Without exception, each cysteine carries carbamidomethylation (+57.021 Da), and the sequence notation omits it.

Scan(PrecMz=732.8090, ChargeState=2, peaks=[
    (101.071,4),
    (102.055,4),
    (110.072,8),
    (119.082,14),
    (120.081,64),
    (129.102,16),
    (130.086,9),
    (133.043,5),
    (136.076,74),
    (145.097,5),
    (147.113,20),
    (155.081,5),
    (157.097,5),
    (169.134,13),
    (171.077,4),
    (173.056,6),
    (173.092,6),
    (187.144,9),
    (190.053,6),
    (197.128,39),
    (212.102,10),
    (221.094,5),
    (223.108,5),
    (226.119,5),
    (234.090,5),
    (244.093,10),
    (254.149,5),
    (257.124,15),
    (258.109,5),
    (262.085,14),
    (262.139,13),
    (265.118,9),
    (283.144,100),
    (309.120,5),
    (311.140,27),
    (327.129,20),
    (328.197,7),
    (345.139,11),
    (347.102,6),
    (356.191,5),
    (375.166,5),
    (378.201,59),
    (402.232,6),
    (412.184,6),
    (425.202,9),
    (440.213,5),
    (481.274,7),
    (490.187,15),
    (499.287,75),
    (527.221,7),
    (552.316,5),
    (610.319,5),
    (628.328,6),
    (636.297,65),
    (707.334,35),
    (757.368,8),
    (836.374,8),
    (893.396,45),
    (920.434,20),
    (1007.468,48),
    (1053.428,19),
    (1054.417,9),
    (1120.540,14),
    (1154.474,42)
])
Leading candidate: FYTCGEAPNYDK
Match confidence: confident
Mods: only the fixed ones; Chemical formula: C65H89N15O22S; Calculated monoisotopic mass: 1463.6027 Da; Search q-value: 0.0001; Protein match: glutathione transferase (gstm.1, Q6PFJ6); Protein positions: 32-43; Organism: Danio rerio; Observed mass: 1463.603 Da; Order not shown by the fragments: F1-Y2, P8-N9
Peak annotations: 283.14 -> a2+; 136.08 -> immonium Y; 636.30 -> y5+; 120.08 -> immonium F; 893.40 -> y8+; 1154.47 -> y10+; 707.33 -> y6+; 311.14 -> b2+; 147.11 -> y1+; 1053.43 -> y9+; 129.10 -> y1-H2O+; 262.09 -> int TC; 262.14 -> y2+; 212.10 -> int PN; 265.12 -> int YT; 130.09 -> y1-NH3+; 425.20 -> y3+; 836.37 -> y7+; 527.22 -> y9++; 347.10 -> int CGE; 412.18 -> b3+; 258.11 -> int GEA; 234.09 -> int TC-CO; 375.17 -> int PNY; 133.04 -> immonium C(cam); 102.06 -> immonium E

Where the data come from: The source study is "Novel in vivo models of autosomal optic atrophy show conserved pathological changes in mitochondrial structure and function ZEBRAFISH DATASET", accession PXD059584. Organism(s): Danio rerio. 25 larval heads lysed in LYSE buffer with beads and sonication; iST kit (PreOmics) digestion; C18 nano-LC (Ultimate 3000 RSLCnano) on Q Exactive, HCD; MaxQuant label-free quantification. Recorded for this sample: material: larval heads. Proteolytic enzyme: trypsin. Data acquired on Q Exactive. These are deconvoluted peaks, so an ion of higher charge, the precursor included, can appear at its 1+ m/z.